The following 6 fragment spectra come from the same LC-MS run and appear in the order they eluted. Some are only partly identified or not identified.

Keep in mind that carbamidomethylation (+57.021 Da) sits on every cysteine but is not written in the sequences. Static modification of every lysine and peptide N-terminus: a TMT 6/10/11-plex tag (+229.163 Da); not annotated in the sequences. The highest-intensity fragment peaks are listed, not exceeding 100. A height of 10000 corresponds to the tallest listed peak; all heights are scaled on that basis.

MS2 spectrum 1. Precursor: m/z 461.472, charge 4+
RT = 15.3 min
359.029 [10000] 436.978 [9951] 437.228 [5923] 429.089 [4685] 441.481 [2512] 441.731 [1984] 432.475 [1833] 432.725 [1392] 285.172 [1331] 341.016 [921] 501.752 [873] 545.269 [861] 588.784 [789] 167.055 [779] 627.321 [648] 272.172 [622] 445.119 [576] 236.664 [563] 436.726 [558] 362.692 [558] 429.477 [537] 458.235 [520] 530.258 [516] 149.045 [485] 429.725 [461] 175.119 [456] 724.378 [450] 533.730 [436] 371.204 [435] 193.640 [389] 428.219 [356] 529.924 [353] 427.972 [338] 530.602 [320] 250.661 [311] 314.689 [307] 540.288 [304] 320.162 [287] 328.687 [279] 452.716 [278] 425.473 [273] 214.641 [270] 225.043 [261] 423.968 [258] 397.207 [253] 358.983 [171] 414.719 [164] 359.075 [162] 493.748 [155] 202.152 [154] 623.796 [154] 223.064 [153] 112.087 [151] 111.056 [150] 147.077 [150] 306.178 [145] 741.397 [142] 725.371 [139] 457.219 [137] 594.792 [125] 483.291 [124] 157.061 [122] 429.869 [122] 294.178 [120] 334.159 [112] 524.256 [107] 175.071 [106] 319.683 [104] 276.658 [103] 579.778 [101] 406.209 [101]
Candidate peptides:
- RNS(+79.97)SSSSSPSERPR, fair
- RNSS(+79.97)SSSSPSERPR, speculative
The doubt is over which residue is modified.
Taxon: Mus musculus
Peak assignments, taking the likeliest candidate: {"y1+": 175.119, "y2+": 272.172, "y3++": 214.641, "y6+": 741.397, "y6++": 371.204, "y7++": 414.719, "y8++": 458.235, "y9++": 501.752, "y10++": 545.269, "y11++": 588.784, "b1++": 193.640, "b2++": 250.661, "b3++": 334.159, "y4-NH3+": 540.288, "y5-NH3+": 627.321, "y6-NH3+": 724.378, "y6-NH3++": 362.692, "y7-NH3++": 406.209, "y11-H2O++": 579.778, "b2-NH3+": 483.291, "b3-H3PO4++": 285.172, "b4-H3PO4++": 328.687, "b10-H3PO4++": 594.792, "precursor-H3PO4++++": 436.978, "precursor-NH3++++": 457.219, "imm R-NH3": 112.087, "precursor-H3PO4++++ M+1": 437.228}

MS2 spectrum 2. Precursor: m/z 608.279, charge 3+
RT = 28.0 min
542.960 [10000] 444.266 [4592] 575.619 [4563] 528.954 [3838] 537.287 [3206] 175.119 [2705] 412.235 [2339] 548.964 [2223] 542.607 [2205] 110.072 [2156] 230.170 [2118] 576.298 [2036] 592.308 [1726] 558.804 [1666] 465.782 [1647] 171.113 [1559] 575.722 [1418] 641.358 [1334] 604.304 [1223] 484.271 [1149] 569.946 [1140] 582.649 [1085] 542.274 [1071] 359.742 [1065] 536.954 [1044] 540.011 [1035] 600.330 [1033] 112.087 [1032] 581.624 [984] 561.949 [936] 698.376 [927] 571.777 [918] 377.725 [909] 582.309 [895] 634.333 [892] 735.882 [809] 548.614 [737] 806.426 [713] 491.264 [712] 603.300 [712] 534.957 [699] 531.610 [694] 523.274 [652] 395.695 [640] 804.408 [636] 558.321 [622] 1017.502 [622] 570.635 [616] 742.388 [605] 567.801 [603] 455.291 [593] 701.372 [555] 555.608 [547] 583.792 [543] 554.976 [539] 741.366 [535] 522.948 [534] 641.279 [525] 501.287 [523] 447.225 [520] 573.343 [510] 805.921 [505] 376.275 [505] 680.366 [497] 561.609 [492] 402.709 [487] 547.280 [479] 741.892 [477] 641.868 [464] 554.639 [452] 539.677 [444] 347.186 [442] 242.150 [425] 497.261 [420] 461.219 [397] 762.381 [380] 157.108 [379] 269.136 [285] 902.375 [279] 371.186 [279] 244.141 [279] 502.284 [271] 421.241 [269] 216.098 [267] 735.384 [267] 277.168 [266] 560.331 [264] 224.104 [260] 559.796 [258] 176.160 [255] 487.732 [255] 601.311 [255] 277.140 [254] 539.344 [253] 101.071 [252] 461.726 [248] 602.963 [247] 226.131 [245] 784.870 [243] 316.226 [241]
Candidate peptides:
- VDGPRS(+79.97)PSYGRS(+79.97)R, good
Modified residues: phosphorylation on S6 and phosphorylation on S12
Matched intensity: 22%
Taxon: Mus musculus
Peak assignments: {"y1+": 175.119, "y7+": 902.375, "b2+": 444.266, "b3+": 501.287, "b5++": 377.725, "b6++": 461.219, "b11++": 741.366, "y1-H2O+": 157.108, "y2-H3PO4+": 244.141, "y7-H3PO4+": 804.408, "y7-H3PO4++": 402.709, "b6-H3PO4++": 412.235, "precursor-H3PO4+++": 575.619, "imm R-NH3": 112.087, "tag ion": 230.170}

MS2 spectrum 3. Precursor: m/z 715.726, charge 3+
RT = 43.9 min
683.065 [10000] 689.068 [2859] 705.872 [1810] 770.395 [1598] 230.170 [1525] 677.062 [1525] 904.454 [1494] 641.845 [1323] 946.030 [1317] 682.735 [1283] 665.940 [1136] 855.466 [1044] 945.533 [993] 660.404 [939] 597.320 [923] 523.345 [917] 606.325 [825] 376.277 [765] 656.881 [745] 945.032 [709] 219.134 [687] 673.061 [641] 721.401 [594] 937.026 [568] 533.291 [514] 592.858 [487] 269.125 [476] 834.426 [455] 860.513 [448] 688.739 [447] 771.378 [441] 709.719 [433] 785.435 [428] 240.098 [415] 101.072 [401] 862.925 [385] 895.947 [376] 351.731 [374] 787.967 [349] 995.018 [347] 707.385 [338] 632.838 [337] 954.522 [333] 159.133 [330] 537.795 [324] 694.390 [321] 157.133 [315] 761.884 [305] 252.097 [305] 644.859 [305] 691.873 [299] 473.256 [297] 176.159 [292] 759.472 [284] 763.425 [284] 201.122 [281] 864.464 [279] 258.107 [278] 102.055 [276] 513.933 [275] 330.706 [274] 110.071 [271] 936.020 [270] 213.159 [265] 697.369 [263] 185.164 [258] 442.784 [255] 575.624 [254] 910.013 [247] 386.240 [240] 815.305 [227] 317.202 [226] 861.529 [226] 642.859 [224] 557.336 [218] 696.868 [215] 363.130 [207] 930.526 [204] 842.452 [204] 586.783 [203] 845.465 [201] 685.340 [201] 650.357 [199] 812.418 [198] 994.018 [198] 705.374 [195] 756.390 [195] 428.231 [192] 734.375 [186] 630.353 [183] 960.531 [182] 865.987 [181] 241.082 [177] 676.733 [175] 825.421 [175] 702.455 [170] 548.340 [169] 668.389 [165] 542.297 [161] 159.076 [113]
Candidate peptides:
- SSS(+79.97)EDKITVHFK, tentative
- SS(+79.97)SEDKITVHFK, tentative
The doubt is over which residue is modified.
Taxon: Mus musculus
Peak assignments, taking the likeliest candidate: {"y1+": 376.277, "y2+": 523.345, "y3+": 660.404, "y3++": 330.706, "y4+": 759.472, "y5+": 860.513, "y7++": 665.940, "y9++": 787.967, "b1+": 317.202, "b5+": 815.305, "b6++": 586.783, "y11-H3PO4++": 865.987, "b3-H3PO4+": 473.256, "b6-H3PO4++": 537.795, "b8-H3PO4++": 644.859, "b8-NH3++": 685.340, "b9-H3PO4++": 694.390, "b9-H2O++": 734.375, "precursor-H3PO4+++": 683.065, "precursor-H2O+++": 709.719, "imm E": 102.055, "imm H": 110.071, "tag ion": 230.170}

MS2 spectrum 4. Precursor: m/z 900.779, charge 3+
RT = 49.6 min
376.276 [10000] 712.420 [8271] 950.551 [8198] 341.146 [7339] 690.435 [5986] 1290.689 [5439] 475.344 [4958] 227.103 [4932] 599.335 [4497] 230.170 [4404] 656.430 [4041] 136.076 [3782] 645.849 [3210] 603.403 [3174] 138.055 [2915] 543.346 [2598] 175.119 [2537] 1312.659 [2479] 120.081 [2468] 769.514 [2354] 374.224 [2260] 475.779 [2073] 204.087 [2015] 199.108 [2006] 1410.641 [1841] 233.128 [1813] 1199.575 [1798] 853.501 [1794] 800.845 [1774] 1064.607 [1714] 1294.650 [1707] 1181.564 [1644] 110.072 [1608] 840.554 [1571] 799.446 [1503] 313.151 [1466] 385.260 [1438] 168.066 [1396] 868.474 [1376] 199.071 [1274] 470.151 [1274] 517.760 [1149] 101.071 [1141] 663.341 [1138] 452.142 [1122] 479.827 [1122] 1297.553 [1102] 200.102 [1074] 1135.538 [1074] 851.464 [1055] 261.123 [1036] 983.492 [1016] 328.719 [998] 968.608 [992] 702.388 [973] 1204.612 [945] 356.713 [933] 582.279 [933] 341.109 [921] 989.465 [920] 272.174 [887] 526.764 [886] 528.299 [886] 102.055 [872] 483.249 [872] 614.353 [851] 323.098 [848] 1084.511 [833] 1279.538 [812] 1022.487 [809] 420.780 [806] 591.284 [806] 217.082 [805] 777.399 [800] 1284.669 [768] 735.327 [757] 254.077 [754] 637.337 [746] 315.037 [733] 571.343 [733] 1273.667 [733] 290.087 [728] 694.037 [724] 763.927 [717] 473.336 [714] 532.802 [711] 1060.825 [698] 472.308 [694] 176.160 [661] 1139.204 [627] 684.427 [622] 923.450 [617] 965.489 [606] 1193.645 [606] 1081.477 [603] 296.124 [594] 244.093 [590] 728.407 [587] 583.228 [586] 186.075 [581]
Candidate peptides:
- GSPGALSS(+79.97)DSELPENPYSQVK, good
- GSPGALS(+79.97)SDSELPENPYSQVK, speculative
The doubt is over which residue is modified.
Modified residues: phosphorylation on S8
Matched intensity: 62%
Taxon: Mus musculus
Peak assignments, taking the likeliest candidate: {"y1+": 376.276, "y2+": 475.344, "y3+": 603.403, "y4+": 690.435, "y5+": 853.501, "y6+": 950.551, "y6++": 475.779, "y7++": 532.802, "y8+": 1193.645, "y9+": 1290.689, "y9++": 645.849, "y10++": 702.388, "b2+": 374.224, "b4+": 528.299, "b5+": 599.335, "b6+": 712.420, "b7+": 799.446, "b9+": 1081.477, "b11+": 1297.553, "b12+": 1410.641, "y9-NH3+": 1273.667, "y9-NH3++": 637.337, "b8-H3PO4+": 868.474, "b9-H3PO4+": 983.492, "b11-H3PO4+": 1199.575, "b11-H2O+": 1279.538, "b12-H3PO4+": 1312.659, "a5+": 571.343, "a6+": 684.427, "internal-SE-H2O": 199.071, "internal-PE-CO": 199.108, "internal-SE": 217.082, "internal-PE": 227.103, "internal-PY-CO": 233.128, "internal-EN": 244.093, "internal-PY": 261.123, "internal-SPGA": 313.151, "internal-PEN": 341.146, "imm Q": 101.071, "imm E": 102.055, "imm Y": 136.076, "tag ion": 230.170}

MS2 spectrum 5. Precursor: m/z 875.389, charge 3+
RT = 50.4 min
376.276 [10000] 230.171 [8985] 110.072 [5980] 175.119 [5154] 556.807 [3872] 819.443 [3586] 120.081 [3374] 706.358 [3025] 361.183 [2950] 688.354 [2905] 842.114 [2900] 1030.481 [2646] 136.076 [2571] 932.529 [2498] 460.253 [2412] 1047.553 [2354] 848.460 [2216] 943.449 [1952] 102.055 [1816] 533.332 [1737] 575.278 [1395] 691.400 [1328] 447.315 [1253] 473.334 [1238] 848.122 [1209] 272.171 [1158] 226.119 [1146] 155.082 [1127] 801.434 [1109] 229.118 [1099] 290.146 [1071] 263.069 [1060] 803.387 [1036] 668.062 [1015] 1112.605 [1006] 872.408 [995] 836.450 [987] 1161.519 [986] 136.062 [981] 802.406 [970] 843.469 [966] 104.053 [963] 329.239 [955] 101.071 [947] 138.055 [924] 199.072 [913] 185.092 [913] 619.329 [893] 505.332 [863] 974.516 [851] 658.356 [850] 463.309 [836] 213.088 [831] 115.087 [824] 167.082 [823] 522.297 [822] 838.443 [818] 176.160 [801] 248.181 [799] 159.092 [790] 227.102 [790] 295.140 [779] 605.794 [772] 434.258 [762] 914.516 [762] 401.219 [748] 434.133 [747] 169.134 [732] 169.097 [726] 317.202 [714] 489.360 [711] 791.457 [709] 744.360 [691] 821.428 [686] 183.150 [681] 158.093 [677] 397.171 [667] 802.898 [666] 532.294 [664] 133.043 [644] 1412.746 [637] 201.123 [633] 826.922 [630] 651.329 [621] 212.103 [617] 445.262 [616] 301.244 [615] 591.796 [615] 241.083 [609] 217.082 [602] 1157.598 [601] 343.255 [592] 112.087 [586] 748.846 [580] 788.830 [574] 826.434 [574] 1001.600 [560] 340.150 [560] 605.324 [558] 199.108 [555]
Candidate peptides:
- SQSSSLLDM(+15.99)GNMSAS(+79.97)DLDVADR, firm
Modified residues: oxidation on M9 and phosphorylation on S15
Matched intensity: 37%
Taxon: Mus musculus
Peak assignments: {"y1+": 175.119, "y2+": 290.146, "y3+": 361.183, "y4+": 460.253, "y5+": 575.278, "y7+": 803.387, "b1+": 317.202, "b2+": 445.262, "b3+": 532.294, "b4+": 619.329, "b5+": 706.358, "b6+": 819.443, "b7+": 932.529, "b8+": 1047.553, "y1-NH3+": 158.093, "y8-H3PO4+": 872.408, "y9-H3PO4+": 943.449, "y10-H3PO4+": 1030.481, "y11-H3PO4+": 1161.519, "b6-H2O+": 801.434, "b6-NH3+": 802.406, "b7-H2O+": 914.516, "internal-DM(+15.99)GN": 434.133, "imm Q": 101.071, "imm M": 104.053, "imm R-NH3": 112.087, "tag ion": 230.171}

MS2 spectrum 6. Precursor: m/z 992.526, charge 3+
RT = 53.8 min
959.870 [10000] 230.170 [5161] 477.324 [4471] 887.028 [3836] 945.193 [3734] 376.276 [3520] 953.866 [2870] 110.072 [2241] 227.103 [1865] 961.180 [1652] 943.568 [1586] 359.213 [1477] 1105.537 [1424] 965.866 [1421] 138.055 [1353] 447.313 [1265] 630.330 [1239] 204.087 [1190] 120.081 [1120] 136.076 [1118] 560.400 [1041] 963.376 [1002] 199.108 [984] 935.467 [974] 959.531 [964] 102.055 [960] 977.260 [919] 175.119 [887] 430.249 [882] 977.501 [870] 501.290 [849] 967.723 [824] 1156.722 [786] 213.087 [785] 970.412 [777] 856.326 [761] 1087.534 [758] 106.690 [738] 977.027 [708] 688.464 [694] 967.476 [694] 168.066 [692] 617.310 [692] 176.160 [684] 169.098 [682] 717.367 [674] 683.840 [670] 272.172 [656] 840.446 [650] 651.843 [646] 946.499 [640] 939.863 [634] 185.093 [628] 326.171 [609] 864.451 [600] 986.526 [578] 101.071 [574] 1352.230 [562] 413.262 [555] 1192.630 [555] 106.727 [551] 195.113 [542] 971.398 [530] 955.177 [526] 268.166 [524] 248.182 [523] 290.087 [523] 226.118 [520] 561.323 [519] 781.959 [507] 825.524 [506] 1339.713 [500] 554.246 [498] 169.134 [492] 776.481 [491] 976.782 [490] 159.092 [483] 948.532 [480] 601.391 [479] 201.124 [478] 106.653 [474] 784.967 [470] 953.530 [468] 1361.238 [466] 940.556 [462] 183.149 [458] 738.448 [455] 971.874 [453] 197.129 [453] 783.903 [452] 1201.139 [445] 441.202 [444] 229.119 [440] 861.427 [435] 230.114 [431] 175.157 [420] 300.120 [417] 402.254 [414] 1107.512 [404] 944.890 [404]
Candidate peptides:
- EAAESFATS(+79.97)PLSYRPVAIALDTK, good
- EAAESFAT(+79.97)SPLSYRPVAIALDTK, speculative
The doubt is over which residue is modified.
Modified residues: phosphorylation on S9
Matched intensity: 43%
Taxon: Mus musculus
Peak assignments, taking the likeliest candidate: {"y1+": 376.276, "y2+": 477.324, "y5+": 776.481, "y9+": 1156.722, "y11++": 738.448, "y12++": 781.959, "y14++": 887.028, "b1+": 359.213, "b2+": 430.249, "b3+": 501.290, "b4+": 630.330, "b5+": 717.367, "b7+": 935.467, "y7-NH3+": 943.568, "b9-H3PO4+": 1105.537, "b21-H3PO4++": 1201.139, "a2+": 402.254, "precursor-H3PO4+++": 959.870, "precursor-H2O+++": 986.526, "internal-PVA": 268.166, "imm E": 102.055, "imm F": 120.081, "imm Y": 136.076, "tag ion": 230.170}

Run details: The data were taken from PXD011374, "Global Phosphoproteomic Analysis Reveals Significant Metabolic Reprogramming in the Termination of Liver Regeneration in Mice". Sample species: Mus musculus. The study maps protein phosphorylation in mouse liver at day 5 after partial hepatectomy, the termination phase of liver regeneration. It compares this with control liver. Samples were TMT-labelled and pooled, fractionated by high-pH reverse-phase chromatography, and phosphopeptides were enriched before LC-MS/MS. Liver lysed in 8 M urea, reduced, alkylated and trypsin-digested. Peptides TMT-labelled and pooled, fractionated by high-pH reverse-phase HPLC into 12 fractions, IMAC phosphopeptide enrichment, then LC-MS/MS on a Q Exactive Plus. Sample conditions: material: liver; extract: phosphopeptides (IMAC enrichment). enzyme=trypsin. Instrument: Q Exactive Plus; fragmentation: HCD.